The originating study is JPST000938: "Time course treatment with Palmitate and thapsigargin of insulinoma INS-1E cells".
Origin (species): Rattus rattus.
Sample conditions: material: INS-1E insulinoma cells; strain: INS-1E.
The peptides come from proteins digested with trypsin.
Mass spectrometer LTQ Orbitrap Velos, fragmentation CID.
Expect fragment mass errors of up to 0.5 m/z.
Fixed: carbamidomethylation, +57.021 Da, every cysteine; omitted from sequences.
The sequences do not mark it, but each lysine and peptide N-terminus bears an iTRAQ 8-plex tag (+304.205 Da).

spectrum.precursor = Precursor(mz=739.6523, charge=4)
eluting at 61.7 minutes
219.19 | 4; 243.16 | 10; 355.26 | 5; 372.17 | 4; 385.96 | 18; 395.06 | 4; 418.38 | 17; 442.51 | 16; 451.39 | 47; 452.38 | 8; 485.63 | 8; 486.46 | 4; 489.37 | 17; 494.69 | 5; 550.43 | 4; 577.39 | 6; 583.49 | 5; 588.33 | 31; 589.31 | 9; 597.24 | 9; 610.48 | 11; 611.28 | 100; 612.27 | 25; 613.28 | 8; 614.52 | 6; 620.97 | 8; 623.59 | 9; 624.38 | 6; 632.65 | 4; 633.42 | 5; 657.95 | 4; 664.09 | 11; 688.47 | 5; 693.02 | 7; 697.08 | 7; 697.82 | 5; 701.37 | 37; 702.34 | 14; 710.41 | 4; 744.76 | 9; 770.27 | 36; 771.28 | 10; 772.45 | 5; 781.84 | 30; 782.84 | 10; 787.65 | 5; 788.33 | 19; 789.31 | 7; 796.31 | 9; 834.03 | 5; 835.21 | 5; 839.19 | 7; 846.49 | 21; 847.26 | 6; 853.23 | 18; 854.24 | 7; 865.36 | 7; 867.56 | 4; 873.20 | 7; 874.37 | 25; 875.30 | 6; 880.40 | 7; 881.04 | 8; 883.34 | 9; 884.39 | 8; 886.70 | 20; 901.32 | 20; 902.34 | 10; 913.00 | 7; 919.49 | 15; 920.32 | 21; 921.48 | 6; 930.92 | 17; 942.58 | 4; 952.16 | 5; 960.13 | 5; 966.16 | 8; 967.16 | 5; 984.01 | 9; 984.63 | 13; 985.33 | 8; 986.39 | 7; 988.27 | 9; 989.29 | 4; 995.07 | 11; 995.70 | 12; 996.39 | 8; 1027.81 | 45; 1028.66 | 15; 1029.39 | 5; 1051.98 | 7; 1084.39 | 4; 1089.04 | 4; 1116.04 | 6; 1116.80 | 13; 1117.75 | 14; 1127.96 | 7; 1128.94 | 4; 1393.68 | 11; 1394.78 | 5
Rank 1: IAVLSLSEM[Oxidation]EPQELELELCK (0.99)
PTMs: oxidation on M9 | Monoisotopic mass: 2954.5806 Da | Error: -0.2 ppm | Explained intensity: 52% | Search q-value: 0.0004
Assigned peaks:
451.39 y1+
611.28 y2+
853.23 y4+
781.84 y10++
846.49 y11++
920.32 y12++
984.63 y13++
1027.81 y14++
1084.39 y15++
1127.96 y16++
418.38 b1+
489.37 b2+
588.33 b3+
701.37 b4+
788.33 b5+
1117.75 b8+
1393.68 b10+
874.37 b13++
930.92 b14++
995.70 b15++
1051.98 b16++
1116.80 b17++
452.38 y1+ isotope
589.31 b3+ isotope
612.27 y2+ isotope
702.34 b4+ isotope
789.31 b5+ isotope
854.24 y4+ isotope
1394.78 b10+ isotope